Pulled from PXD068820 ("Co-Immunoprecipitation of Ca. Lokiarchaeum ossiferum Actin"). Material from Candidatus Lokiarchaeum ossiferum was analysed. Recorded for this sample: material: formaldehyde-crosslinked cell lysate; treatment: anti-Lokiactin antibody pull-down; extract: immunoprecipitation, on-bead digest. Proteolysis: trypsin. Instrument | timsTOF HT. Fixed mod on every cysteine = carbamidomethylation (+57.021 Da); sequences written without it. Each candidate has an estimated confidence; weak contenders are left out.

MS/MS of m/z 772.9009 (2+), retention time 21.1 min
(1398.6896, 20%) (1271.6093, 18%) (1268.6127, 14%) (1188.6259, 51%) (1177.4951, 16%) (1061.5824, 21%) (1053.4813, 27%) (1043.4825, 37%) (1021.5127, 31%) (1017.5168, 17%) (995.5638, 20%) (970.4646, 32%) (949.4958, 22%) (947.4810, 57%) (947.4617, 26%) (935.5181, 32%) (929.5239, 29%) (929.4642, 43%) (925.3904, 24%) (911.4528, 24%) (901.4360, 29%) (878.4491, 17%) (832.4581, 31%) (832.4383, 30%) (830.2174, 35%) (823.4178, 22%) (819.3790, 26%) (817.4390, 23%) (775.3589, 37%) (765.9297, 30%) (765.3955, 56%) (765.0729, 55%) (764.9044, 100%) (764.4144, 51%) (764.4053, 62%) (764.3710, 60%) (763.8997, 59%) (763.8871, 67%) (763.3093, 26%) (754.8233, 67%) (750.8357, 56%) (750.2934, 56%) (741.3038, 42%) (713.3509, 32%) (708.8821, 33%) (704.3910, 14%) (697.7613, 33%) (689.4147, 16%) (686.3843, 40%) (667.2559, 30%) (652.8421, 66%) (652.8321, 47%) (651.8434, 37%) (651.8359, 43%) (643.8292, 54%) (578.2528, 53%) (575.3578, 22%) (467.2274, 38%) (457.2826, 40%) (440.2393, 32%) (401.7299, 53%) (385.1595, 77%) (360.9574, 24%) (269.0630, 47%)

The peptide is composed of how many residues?
13 amino acid residues.

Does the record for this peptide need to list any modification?
Nope.

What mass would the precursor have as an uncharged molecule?
1543.787 Da; that is (m/z − 1.00728) times 2.

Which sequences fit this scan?
EINQLDQETQAKK, probability 99%

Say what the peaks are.
  575.36 y5+
  704.39 y6+
  832.46 y7+
  947.48 y8+
  1188.63 y10+
  651.84 y11++
  713.35 b6+
  970.46 b8+
  1398.69 b12+
  457.28 y4-NH3+
  686.38 y6-H2O+
  929.46 y8-H2O+
  467.23 b4-H2O+
  1053.48 b9-H2O+
  763.90 p-H2O++
  764.37 p-NH3++
  764.41 p-H2O++ isotope
  764.90 p-H2O++ 2nd isotope

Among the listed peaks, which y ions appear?
y5, y6, y7, y8, y10 and y11.

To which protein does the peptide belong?
Glutamate--tRNA ligase (NEF87_001985, A0ABY6HQA7), residues 56 to 68.

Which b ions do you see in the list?
b6, b8 and b12.